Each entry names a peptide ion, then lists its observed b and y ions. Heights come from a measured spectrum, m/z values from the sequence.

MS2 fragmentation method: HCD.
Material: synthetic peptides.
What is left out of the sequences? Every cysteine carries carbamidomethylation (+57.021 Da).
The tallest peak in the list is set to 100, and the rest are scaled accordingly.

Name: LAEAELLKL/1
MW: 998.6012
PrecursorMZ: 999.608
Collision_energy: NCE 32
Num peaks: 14
185.128 14 b2
260.197 33 y2
314.171 61 b3
373.281 18 y3
385.208 30 b4
486.365 14 y4
514.251 100 b5
615.408 9 y5
627.335 95 b6
686.445 10 y6
740.419 20 b7
815.487 5 y7
868.514 5 b8
886.524 10 y8

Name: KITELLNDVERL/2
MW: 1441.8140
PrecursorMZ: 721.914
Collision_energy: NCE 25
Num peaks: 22
242.186 31 b2
288.203 14 y2
343.234 12 b3
417.246 10 y3
472.277 15 b4
516.314 31 y4
585.361 26 b5
601.325 6 y10 2+
631.341 14 y5
656.367 34 b11 2+
657.867 5 y11 2+
698.445 28 b6
745.384 62 y6
812.488 5 b7
858.468 58 y7
927.515 16 b8
971.552 35 y8
1026.583 3 b9
1100.595 20 y9
1155.626 6 b10
1201.642 100 y10
1314.726 23 y11

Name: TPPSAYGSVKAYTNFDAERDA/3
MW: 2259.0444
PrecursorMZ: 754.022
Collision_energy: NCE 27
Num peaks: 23
199.108 24 b2
296.160 2 b3
361.183 2 y3
383.193 2 b4
454.230 1 b5
561.263 5 y5
611.809 2 b12 2+
617.293 3 b6
676.290 7 y6
700.826 2 y12 2+
750.360 2 y13 2+
793.876 3 y14 2+
822.387 7 y15 2+
823.358 5 y7
903.918 14 y16 2+
937.401 6 y8
939.437 8 y17 2+
982.953 14 y18 2+
1031.479 100 y19 2+
1038.449 4 y9
1201.512 3 y10
1272.549 5 y11
1400.644 3 y12

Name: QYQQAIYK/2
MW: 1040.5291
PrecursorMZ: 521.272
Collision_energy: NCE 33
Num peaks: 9
147.113 100 y1
292.129 16 b2
310.176 96 y2
420.188 12 b3
423.260 17 y3
494.297 33 y4
622.356 25 y5
750.414 27 y6
913.478 13 y7